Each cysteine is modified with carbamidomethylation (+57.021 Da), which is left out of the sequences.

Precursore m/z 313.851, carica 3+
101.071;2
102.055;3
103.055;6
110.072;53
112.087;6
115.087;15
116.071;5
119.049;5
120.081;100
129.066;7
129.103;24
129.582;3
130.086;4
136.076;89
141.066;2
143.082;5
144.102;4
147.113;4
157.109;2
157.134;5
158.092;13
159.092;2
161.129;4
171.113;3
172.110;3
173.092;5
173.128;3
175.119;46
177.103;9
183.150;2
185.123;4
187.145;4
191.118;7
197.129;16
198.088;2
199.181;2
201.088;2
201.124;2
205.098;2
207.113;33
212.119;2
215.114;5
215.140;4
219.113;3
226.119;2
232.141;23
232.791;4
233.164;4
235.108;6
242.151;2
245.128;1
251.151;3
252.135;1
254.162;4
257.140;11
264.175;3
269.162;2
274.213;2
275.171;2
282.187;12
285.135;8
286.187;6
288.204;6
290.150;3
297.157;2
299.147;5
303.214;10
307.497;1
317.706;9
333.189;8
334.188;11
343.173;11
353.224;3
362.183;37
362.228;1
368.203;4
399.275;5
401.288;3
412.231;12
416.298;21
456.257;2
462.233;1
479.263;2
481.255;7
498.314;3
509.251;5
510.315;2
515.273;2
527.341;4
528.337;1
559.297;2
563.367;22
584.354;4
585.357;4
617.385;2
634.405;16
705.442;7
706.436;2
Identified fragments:
ion	m/z
y1 +R	175.119
y2 +K	303.214
y3 +L	416.298
y4 +F	563.367
y4^2+	282.187
y5 +A	634.405
y5^2+	317.706
y6 +A	705.442
y6^2+	353.224
b2 +AY	235.108
y1-H2O	157.109
y1-NH3	158.092
y2-NH3	286.187
y3-NH3	399.275
a2	207.113
int AA-CO	115.087
int AA	143.082
int AF-CO	191.118
int AF	219.113
int AAF	290.150
imm R-NH3	112.087
imm F	120.081
imm Y	136.076
Proposed peptide: AYAAFLKR (very high, 99%)
Chemical formula: C45H70N12O10
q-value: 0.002
From protein: 40S ribosomal protein S19 (NCU07826, Q7SBD8)
Location: 18-25
Precursor neutral mass: 938.531 Da
Cleavage: one end was not made by the enzyme

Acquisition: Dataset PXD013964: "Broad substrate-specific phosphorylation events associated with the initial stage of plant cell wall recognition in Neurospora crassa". Sample species: Neurospora crassa. Recorded for this sample: strain: FGSC 2489; genotype: wild type; medium: Vogel's salts, pre-grown on 2% sucrose; treatment: D-galacturonic acid + L-rhamnose; dose: 1 mM each; time: 2 minute. Peptides were generated by digestion with trypsin. The measurements were made on Q Exactive.